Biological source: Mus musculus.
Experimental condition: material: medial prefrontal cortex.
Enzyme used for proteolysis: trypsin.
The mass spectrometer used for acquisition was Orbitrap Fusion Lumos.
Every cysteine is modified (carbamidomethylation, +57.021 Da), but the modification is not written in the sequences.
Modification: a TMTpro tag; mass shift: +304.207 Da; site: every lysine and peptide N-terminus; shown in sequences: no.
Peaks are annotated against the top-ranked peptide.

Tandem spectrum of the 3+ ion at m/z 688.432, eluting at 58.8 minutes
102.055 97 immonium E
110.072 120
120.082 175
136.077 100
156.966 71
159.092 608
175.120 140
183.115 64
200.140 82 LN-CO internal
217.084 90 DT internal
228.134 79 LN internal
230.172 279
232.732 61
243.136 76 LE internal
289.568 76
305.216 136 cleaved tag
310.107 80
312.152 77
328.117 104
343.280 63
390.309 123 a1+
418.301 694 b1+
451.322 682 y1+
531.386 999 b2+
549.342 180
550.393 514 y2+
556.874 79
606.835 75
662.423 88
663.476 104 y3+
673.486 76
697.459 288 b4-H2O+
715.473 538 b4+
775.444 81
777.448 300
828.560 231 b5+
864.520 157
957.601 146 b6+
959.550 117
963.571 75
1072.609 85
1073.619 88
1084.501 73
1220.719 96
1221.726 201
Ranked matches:
1. ILPSLEDTLNLVK, 0.90
Modifications: only the fixed ones | Molecular formula: C82[13C]14H165N17[15N]4O27 | Explained intensity: 56% | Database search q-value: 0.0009 | Protein: tRNA-dihydrouridine(20) synthase [NAD(P)+]-like (Dus2, Q9D7B1) | Location: 158-170 | Taxon: Mus musculus | Observed mass: 2062.274 Da | Order not fixed by the main ion series: P3-S4, D7-N10